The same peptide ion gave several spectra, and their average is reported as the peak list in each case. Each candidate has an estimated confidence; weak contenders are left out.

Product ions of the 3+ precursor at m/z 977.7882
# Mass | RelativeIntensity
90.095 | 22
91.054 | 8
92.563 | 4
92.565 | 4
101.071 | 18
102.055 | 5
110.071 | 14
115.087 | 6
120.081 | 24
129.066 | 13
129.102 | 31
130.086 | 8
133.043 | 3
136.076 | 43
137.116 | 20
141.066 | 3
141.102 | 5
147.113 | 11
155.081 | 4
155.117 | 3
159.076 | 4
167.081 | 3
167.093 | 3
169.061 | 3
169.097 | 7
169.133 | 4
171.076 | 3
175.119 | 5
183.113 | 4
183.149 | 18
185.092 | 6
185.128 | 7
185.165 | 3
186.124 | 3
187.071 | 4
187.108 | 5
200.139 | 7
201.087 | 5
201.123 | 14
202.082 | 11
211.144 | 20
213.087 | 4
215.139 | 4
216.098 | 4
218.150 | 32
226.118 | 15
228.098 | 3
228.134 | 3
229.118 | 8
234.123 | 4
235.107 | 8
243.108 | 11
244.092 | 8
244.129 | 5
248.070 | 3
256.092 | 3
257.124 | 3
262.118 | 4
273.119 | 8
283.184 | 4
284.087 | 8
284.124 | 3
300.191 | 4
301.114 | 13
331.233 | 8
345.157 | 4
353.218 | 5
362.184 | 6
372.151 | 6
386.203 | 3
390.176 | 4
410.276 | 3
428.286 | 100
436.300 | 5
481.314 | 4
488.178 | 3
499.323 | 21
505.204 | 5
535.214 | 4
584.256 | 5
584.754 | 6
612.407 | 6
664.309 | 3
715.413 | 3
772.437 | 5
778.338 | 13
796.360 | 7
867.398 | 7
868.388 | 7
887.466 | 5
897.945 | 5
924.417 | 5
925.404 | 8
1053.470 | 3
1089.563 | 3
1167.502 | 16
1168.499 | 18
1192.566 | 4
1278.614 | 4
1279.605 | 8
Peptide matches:
  GANFDKYAGQDIVSN[Deamidated]ASCTTN[Deamidated]C[Carbamidomethyl]LAPLAK | high
PTMs: deamidation on N15, deamidation on N21 and carbamidomethylation on C22; Elemental formula: C124H195N33O45S2; Calculated monoisotopic mass: 2930.3426 Da; Bonds covered: 19 of 27; From protein: Glyceraldehyde-3-phosphate dehydrogenase A (gapA, P0A9B2); Location: 133-160; Species: Escherichia coli; Order not fixed by the main ion series: G1-A2, K6-Y7, Q10-D11, I12-A16
Explained peaks:
mz,ion
101.07,a2
120.08,Imm-F
129.07,b2
129.10,y1-18
130.09,y1-17
133.04,Imm-C(cam)
136.08,Imm-Y
141.07,int. AS-18
141.10,int. AP-28
147.11,y1
159.08,int. AS
169.10,int. AP
183.15,int. PL-28
185.13,int. LA
187.07,int. N[Deamidated]A
187.11,int. VS
200.14,y2-18
201.12,y2-17
211.14,int. PL
216.10,int. QD-28
218.15,y2
229.12,int. DI
234.12,int. NF-28
235.11,int. YA
243.11,b3
244.09,int. QD
244.13,int. DK
257.12,int. AGQ
262.12,int. NF
300.19,int. IVS
301.11,int. GQD
331.23,y3
345.16,int. C[Carbamidomethyl]LA
353.22,int. APLA
362.18,a4
372.15,int. AGQD
390.18,b4
410.28,y4-18
428.29,y4
488.18,b5-17
499.32,y5
505.20,b5
584.26,b11^2
584.75,b11^2+i
612.41,y6
772.44,y7
796.36,b7
867.40,b8
868.39,b8+i
887.47,y8
924.42,b9
1089.56,y10
1167.50,b11
1168.50,b11+i
1192.57,y11
1279.61,y12

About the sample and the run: The sample was taken from Escherichia coli. Precursor fragmentation: HCD.